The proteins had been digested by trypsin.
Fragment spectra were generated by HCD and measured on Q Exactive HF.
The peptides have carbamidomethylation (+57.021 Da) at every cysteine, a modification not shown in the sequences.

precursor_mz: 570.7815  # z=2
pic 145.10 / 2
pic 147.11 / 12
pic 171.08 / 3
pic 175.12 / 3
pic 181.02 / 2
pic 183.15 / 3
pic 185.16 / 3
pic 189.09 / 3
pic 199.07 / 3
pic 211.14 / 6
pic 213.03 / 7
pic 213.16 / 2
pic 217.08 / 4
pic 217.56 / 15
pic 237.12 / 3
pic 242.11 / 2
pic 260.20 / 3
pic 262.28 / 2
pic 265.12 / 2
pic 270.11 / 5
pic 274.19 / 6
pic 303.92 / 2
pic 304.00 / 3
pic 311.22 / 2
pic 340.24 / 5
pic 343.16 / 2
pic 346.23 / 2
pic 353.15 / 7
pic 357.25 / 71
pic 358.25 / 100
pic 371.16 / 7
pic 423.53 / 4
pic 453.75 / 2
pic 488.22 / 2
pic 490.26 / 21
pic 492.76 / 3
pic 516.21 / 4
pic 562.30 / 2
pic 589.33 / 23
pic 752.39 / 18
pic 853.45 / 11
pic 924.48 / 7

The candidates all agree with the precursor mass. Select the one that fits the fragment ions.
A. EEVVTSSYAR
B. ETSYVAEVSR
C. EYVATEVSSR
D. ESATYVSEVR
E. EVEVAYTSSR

Pick D, ESATYVSEVR. Matched ions (b and y): 1 for A, 2 for B, 1 for C, 8 for D and 1 for E.

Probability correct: 99%
Fragment ions: y1 175.12, a2 189.09, b2-H2O 199.07, b2 217.08, b3-H2O 270.11, y2 274.19, b4-H2O 371.16, y8-H2O 2+ 453.75, y4 490.26, y5 589.33, y6 752.39, y7 853.45, y8 924.48